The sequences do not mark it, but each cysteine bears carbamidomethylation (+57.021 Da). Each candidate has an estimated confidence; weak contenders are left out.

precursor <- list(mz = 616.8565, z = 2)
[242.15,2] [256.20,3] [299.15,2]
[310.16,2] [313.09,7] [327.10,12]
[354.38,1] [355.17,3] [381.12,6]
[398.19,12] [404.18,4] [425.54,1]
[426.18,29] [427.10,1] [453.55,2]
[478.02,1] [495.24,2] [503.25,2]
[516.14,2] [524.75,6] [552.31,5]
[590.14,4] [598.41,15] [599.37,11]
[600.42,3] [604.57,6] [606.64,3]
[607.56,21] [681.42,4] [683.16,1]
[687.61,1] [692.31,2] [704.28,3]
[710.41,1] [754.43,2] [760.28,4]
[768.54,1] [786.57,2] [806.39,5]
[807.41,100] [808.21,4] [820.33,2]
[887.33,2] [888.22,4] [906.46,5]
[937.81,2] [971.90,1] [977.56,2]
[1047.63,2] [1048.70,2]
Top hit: ALAAVPSAGSVQR(+6.02)
Chance of being right: 99%
Modified residues: a heavy SILAC label on R13 | Elemental formula: C46[13C]6H91N17O17 | Theoretical neutral mass: 1231.6980 Da | Precursor mass error: +0.4 ppm | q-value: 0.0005 | From protein: Protein scribble homolog (SCRIB, Q14160) | Protein positions: 1270-1282 | Taxon: Homo sapiens | Observed mass: 1231.698 Da
Peaks accounted for:
495.24  y4
552.31  y5
807.41  y8
404.18  y8++
524.75  y11++
256.20  b3
327.10  b4
426.18  b5
681.42  b8
299.15  a4
398.19  a5
607.56  precursor-H2O++
427.10  b5 M+1

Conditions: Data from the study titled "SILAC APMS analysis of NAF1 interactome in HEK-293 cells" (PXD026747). Taxon: Homo sapiens. Experimental condition: strain: Flp-In T-REx 293; material: cells; time: 3 h induction. The peptides come from proteins digested with trypsin. The experiment used LTQ Orbitrap Elite as its mass spectrometer. Fragment m/z values are accurate only to about 0.5.